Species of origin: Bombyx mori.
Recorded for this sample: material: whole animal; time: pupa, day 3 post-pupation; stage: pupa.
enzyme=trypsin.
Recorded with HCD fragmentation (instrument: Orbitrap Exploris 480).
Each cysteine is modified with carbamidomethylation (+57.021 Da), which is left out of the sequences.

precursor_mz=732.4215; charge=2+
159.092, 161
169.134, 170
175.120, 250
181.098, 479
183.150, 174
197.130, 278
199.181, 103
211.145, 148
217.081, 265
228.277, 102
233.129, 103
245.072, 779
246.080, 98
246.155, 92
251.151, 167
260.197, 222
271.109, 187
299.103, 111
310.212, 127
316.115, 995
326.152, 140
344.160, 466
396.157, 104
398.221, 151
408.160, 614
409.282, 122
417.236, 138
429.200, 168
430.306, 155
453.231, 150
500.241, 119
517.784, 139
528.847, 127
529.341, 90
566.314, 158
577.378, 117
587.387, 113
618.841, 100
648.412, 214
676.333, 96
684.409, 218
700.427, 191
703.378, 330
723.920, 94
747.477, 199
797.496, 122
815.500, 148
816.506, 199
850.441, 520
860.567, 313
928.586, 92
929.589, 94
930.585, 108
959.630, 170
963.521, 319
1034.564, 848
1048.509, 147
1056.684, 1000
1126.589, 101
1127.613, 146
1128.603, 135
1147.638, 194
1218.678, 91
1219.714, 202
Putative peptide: M(ox)PYPVIVAFGILK - very strong
Mods: oxidation on M1
Elemental formula: C72H114N14O16S
Mass error: +1.8 ppm
Matched intensity: 32%
Bond coverage: 8 of 12
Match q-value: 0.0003
Observed mass: 1462.828 Da
Order not shown by the fragments: M1-Y3, G10-I11, L12-K13
Assigned peaks:
159.092, 161 [?]
169.134, 170 [?]
175.120, 250 [?]
181.098, 479 [b2-CH4SO]
183.150, 174 [?]
197.130, 278 [?]
199.181, 103 [?]
211.145, 148 [?]
217.081, 265 [?]
228.277, 102 [?]
233.129, 103 [?]
245.072, 779 [?]
246.080, 98 [?]
246.155, 92 [?]
251.151, 167 [?]
260.197, 222 [y2]
271.109, 187 [?]
299.103, 111 [?]
310.212, 127 [int(PVI)]
316.115, 995 [?]
326.152, 140 [?]
344.160, 466 [b3-CH4SO]
396.157, 104 [?]
398.221, 151 [?]
408.160, 614 [b3]
409.282, 122 [int(PVIV)]
417.236, 138 [?]
429.200, 168 [?]
430.306, 155 [y4]
453.231, 150 [?]
500.241, 119 [?]
517.784, 139 [?]
528.847, 127 [y10(2+)]
529.341, 90 [?]
566.314, 158 [?]
577.378, 117 [y5]
587.387, 113 [?]
618.841, 100 [?]
648.412, 214 [y6]
676.333, 96 [?]
684.409, 218 [?]
700.427, 191 [p-CH4SO(2+)]
703.378, 330 [?]
723.920, 94 [p-NH3(2+)]
747.477, 199 [y7]
797.496, 122 [?]
815.500, 148 [?]
816.506, 199 [?]
850.441, 520 [?]
860.567, 313 [y8]
928.586, 92 [?]
929.589, 94 [?]
930.585, 108 [?]
959.630, 170 [y9]
963.521, 319 [?]
1034.564, 848 [?]
1048.509, 147 [?]
1056.684, 1000 [y10]
1126.589, 101 [?]
1127.613, 146 [?]
1128.603, 135 [?]
1147.638, 194 [?]
1218.678, 91 [?]
1219.714, 202 [?]